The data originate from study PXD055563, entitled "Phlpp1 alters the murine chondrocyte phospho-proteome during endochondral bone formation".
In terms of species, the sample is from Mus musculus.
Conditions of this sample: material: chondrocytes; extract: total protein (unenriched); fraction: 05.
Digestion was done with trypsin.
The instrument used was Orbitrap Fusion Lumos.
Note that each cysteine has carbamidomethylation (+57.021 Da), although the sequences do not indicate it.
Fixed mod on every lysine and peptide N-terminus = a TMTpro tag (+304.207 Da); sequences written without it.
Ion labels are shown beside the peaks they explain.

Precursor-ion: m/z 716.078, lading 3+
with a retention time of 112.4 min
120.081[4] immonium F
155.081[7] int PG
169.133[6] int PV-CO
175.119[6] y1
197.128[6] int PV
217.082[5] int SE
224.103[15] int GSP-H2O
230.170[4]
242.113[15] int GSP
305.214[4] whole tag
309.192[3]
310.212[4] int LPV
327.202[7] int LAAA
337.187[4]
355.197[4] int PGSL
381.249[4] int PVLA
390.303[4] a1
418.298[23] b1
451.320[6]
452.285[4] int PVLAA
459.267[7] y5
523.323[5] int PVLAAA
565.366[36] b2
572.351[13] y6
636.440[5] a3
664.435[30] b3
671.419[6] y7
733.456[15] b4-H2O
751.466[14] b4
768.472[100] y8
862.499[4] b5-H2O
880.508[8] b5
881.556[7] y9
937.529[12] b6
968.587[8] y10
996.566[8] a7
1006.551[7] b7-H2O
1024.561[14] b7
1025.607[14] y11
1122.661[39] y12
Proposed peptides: {"LFVSEGSPGSLPVLAAAAR": "high, 99%"}
Formula: C91[13C]7H161N23[15N]2O28
Calculated mass: 2145.2118 Da
Matched intensity: 96%
Bond coverage: 15 of 18
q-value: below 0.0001
From protein: Methionine--tRNA ligase, cytoplasmic (Mars1, Q68FL6)
Position in protein: 3-21
Species: Mus musculus
Observed mass: 2145.212 Da
Residues the ladder does not order: none